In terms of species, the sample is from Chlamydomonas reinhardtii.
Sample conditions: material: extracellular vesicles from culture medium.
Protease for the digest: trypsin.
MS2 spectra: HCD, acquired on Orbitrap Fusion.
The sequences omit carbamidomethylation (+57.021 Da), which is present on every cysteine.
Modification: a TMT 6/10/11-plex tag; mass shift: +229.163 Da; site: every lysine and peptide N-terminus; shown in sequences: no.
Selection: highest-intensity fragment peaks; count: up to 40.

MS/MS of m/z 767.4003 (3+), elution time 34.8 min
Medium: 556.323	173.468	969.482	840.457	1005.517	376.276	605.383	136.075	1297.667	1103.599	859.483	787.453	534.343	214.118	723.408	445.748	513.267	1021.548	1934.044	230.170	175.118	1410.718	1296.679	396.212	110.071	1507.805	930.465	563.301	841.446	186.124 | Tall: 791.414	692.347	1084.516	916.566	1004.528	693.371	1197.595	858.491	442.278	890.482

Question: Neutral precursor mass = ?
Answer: That works out to 2299.179 Da: (m/z − 1.00728) × 3.

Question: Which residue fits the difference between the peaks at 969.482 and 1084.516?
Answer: A gap of 115.034 fits aspartate (D), residue mass 115.027.

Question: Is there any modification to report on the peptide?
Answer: No reportable modification.

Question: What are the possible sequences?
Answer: ADFEVVNVLDEFHNPGLR, very high, 99%

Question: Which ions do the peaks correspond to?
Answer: 791.414 is b5, 692.347 is b4, 1084.516 is y9, 1004.528 is b7, 693.371 is y6, 1197.595 is y10, 442.278 is y4, 890.482 is b6, 556.323 is y5, 969.482 is y8, 840.457 is y7, 1103.599 is b8, 214.118 is int VN, 230.170 is intact tag, 175.118 is y1, 1410.718 is y12, 1296.679 is y11, 110.071 is Imm-H, 563.301 is b3, 186.124 is int VN-CO

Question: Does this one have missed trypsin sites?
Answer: None.